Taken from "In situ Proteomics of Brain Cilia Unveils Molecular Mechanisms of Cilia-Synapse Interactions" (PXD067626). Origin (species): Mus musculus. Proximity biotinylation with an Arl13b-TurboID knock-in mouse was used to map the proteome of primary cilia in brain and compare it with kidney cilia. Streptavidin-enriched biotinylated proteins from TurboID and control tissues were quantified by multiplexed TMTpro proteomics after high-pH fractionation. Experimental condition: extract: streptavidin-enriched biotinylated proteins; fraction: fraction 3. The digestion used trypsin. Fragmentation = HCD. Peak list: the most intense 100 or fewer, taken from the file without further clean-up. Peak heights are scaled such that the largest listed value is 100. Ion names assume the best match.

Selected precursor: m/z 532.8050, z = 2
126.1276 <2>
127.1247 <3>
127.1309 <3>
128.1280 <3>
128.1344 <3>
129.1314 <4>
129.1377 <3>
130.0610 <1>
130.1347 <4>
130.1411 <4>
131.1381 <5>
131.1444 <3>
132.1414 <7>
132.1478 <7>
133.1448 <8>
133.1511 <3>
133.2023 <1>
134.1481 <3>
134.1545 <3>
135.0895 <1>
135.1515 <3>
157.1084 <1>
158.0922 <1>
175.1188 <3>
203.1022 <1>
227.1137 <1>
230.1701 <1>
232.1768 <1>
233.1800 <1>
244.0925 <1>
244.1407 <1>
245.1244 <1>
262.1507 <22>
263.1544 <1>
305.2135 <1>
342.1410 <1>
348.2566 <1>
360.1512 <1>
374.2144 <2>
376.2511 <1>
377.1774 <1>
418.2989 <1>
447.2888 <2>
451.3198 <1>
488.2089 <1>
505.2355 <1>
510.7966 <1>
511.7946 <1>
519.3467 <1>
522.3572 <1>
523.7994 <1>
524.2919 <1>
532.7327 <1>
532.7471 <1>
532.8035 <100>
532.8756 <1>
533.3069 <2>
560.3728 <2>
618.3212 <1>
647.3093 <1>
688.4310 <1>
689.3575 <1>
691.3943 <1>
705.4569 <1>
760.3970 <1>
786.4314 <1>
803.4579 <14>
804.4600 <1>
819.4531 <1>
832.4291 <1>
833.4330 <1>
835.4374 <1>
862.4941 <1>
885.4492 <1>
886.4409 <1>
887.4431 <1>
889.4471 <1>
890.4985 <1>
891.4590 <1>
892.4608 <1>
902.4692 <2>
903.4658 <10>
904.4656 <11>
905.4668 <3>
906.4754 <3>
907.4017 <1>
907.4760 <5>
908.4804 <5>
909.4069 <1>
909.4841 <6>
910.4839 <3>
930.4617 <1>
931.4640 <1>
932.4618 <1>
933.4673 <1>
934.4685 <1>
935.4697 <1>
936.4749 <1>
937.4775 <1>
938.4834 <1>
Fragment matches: y1 (175.12) | y2 (262.15) | y3 (377.18) | y4 (505.24) | y5 (618.32) | y6 (689.36) | b1 (376.25) | b2 (447.29) | b3 (560.37) | b4 (688.43) | b5 (803.46) | b6 (890.50) | y1-H2O (157.11) | y1-NH3 (158.09) | y2-H2O (244.14) | y2-NH3 (245.12) | y3-NH3 (360.15) | y4-NH3 (488.21) | b5-NH3 (786.43) | a1 (348.26) | a6 (862.49) | parent-H2O++ (523.80) | parent-NH3++ (524.29) | parent++ (532.80) | QD internal (244.09) | tag ion (305.21) | reporter ion (126.13) | reporter ion (127.12) | reporter ion (127.13) | reporter ion (128.13) | reporter ion (128.13) | reporter ion (129.13) | reporter ion (129.14) | reporter ion (130.13) | reporter ion (130.14) | reporter ion (131.14) | reporter ion (131.14) | reporter ion (132.14) | reporter ion (132.15) | reporter ion (133.14) | reporter ion (133.15) | reporter ion (134.15) | reporter ion (134.15) | reporter ion (135.15) | y2 iso1 (263.15) | parent++ iso1 (533.31) | b5 iso1 (804.46)
First choice: [+304.2071]-AALQDSR (near certain, 99%)
Chemical formula: C38[13C]7H78N12[15N]2O15 | Monoisotopic mass: 1063.5947 Da | Precursor mass error: +0.7 ppm | Matched intensity: 77% | Bond coverage: 6 of 6 | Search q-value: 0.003 | Protein: Exopolyphosphatase PRUNE1 (Prune1, Q8BIW1) | Precursor neutral mass: 1063.595 Da | Order not fixed by the main ion series: none